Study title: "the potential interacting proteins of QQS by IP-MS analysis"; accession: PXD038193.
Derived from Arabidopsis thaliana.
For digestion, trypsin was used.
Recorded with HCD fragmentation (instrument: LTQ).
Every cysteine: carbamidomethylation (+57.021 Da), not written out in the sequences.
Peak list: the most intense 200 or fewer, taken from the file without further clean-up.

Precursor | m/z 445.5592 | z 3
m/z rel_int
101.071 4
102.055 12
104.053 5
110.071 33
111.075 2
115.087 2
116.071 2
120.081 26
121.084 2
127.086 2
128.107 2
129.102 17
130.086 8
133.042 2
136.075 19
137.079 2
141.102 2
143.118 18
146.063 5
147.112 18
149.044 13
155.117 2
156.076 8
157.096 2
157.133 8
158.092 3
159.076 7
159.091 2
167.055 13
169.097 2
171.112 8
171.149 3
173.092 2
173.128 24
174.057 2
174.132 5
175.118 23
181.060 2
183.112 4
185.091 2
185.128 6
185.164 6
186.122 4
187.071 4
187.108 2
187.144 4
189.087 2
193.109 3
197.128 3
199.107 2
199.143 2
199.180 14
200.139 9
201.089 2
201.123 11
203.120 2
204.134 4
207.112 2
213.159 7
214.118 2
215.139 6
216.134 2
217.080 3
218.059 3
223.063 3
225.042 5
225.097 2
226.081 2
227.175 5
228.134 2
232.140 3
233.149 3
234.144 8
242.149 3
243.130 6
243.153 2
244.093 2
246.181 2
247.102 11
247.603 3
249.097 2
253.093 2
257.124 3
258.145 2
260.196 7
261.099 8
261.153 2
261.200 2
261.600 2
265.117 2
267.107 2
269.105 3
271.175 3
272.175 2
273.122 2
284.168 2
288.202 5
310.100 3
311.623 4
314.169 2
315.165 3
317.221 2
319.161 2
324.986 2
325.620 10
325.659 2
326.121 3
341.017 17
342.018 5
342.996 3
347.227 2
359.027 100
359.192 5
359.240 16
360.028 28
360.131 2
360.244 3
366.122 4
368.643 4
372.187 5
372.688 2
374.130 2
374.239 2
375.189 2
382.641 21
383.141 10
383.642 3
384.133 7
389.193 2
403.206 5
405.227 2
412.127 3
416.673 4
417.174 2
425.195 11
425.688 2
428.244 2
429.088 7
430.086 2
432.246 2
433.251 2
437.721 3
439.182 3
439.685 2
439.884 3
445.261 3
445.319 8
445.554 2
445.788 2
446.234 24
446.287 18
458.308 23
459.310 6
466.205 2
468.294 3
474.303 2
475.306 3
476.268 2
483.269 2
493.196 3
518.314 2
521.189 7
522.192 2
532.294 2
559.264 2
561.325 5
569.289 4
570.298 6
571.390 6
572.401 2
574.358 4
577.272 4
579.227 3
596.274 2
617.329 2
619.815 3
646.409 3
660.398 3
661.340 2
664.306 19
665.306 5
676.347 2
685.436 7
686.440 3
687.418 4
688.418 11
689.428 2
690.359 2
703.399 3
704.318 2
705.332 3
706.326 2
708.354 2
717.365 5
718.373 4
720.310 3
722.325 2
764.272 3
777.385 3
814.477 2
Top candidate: HMDHENIVAIR
Confidence: very high, 99%
Alternative assignments: nothing close
Mods: none | Error: -0.2 ppm | Source protein: Mitogen-activated protein kinase 6 (MPK6, Q39026) | Organism: Arabidopsis thaliana
Interpreted peaks:
175.118,y1
288.202,y2
359.240,y3
458.308,y4
571.390,y5
685.436,y6
814.477,y7
476.268,y8++
269.105,b2
384.133,b3
521.189,b4
261.099,b4++
325.620,b5++
764.272,b6
382.641,b6++
439.182,b7++
158.092,y1-NH3
271.175,y2-NH3
366.122,b3-H2O
374.130,b6-NH3++
493.196,a4
439.884,p-NH3+++
445.554,p+++
102.055,E immonium
104.053,M immonium
110.071,H immonium
111.075,H immonium 13C
261.600,b4++ 13C
326.121,b5++ 13C
360.244,y3 13C
383.141,b6++ 13C
383.642,b6++ 13C2
439.685,b7++ 13C
459.310,y4 13C
522.192,b4 13C
686.440,y6 13C